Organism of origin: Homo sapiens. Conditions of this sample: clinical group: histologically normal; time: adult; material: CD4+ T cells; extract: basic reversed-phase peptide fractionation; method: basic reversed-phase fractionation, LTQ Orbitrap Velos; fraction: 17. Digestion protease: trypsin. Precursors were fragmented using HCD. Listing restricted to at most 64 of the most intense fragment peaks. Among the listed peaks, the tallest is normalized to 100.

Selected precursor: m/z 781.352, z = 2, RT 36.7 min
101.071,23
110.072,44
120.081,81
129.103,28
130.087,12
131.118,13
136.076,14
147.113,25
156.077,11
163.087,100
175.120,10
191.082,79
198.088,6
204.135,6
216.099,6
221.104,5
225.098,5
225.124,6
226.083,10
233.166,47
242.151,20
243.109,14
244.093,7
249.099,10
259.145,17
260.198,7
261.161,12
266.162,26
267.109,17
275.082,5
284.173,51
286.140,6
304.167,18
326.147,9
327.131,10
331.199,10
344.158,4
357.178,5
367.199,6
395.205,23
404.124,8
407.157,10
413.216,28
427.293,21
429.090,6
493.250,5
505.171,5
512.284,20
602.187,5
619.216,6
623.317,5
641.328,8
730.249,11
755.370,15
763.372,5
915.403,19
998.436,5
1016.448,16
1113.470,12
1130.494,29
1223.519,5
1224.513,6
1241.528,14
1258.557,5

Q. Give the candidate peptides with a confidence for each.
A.
* (carb)-FIQNTC(cam)NEVEHK	firm

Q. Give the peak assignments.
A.
101.07	imm(Q)
110.07	imm(H)
120.08	imm(F)
129.10	y1-H2O
130.09	y1-NH3
147.11	y1
163.09	a1
191.08	b1
198.09	int. NT-H2O
216.10	int. NT
226.08	int. NE-H2O
242.15	int. IQ
243.11	int. QN
244.09	int. NE
249.10	int. EH-H2O
266.16	y2-H2O
267.11	int. EH
275.08	int. C(cam)N
284.17	y2
304.17	b2
326.15	int. QNT-H2O
344.16	int. QNT
395.21	y3-H2O
404.12	int. C(cam)NE
413.22	y3
505.17	int. TC(cam)NE
512.28	y4
623.32	y5-H2O
641.33	y5
755.37	y6
915.40	y7
998.44	y8-H2O
1016.45	y8
1113.47	y9-NH3
1130.49	y9
1241.53	y10-NH3
1258.56	y10